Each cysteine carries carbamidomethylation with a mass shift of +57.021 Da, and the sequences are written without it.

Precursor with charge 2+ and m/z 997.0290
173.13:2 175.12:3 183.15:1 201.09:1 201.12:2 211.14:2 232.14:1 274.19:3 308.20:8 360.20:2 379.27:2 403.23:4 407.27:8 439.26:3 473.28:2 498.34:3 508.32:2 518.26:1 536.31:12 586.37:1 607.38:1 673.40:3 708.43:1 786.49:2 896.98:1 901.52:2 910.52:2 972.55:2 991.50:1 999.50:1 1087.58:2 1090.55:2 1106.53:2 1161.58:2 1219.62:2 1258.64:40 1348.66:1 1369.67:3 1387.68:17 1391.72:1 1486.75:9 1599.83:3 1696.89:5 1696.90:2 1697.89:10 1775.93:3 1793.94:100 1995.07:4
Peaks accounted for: 175.12 (y1 +R), 274.19 (y2 +V), 403.23 (y3 +E), 518.26 (y4 +D), 896.98 (y16++), 201.12 (b2 +SL), 508.32 (b5 +PPL), 607.38 (b6 +V), 1369.67 (y12-NH3), 1775.93 (y16-NH3), 173.13 (a2)
Best match: SLPPLVEPAEELTVDEVR (85%)
Modified residues: none
Chemical formula: C88H145N21O31
Precursor mass error: +1.0 ppm
Explained intensity: 9%
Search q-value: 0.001
Species: Streptomyces rimosus
Neutral mass: 1992.043 Da
Specificity: one end was not made by the enzyme
Order not fixed by the main ion series: S1-L2, P3-L5, E7-V14

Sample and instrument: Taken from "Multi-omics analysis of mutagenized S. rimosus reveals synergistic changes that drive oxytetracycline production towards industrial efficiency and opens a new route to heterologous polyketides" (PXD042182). Organism of origin: Streptomyces rimosus subsp. rimosus. Sample conditions: material: cells. For digestion, trypsin was used. The peptides were measured on Q Exactive HF. Peaks come from MaxQuant's processed lists, in which most multiply charged fragments are given as 1+.